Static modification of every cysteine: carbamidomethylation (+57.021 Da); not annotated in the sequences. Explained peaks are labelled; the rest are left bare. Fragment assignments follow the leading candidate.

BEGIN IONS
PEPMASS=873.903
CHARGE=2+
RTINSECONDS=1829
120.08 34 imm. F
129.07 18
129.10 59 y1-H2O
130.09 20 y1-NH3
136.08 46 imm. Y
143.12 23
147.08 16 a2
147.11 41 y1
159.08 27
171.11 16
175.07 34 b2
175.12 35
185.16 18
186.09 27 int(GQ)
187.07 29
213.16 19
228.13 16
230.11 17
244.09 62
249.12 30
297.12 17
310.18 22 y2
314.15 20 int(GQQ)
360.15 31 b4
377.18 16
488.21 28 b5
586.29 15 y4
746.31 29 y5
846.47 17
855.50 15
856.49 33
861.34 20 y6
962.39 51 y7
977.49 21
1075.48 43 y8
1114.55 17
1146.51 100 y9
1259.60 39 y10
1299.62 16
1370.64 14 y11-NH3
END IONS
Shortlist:
- SSGQQIALTDCFEYK | very high
Mods: only the fixed ones
Chemical formula: C75H115N19O27S
Calculated monoisotopic mass: 1745.7931 Da
Matched intensity: 60%
Bond coverage: 11 of 14
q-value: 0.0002
Source protein: Aminopeptidase (ENPEP, A0A8V0XJV4)
Location: 141-155

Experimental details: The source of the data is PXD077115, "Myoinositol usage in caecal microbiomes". This one is from Gallus gallus. Enzyme: trypsin. Mass spectrometer Q Exactive HF, fragmentation HCD.